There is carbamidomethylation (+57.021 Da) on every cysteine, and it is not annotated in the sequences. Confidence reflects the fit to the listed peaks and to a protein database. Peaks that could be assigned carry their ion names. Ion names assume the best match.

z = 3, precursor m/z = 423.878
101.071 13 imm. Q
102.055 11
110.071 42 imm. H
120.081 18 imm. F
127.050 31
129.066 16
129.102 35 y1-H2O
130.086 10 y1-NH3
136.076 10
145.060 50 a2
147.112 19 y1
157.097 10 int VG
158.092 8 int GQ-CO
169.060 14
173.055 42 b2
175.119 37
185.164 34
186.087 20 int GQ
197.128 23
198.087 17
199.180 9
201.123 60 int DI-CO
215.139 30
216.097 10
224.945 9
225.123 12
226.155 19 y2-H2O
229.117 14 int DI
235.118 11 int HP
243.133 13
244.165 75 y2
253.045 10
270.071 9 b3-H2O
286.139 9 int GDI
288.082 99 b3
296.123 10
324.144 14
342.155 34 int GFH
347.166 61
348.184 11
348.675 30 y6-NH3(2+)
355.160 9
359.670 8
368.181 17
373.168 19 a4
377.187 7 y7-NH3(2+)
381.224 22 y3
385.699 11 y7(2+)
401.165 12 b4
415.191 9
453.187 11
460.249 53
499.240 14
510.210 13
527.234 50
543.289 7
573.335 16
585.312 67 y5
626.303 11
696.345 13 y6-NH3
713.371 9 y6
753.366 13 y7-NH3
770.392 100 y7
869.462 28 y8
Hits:
1. DGDIVGQGFHPK (very strong)
Modified residues: none
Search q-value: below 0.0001
Measured neutral mass: 1268.612 Da
Residues whose order the peaks leave open: D1-G2, G8-F9

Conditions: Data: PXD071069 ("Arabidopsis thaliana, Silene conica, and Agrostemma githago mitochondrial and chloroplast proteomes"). The protease used was trypsin. Peptides were fragmented with HCD and the spectra were recorded on Q Exactive HF.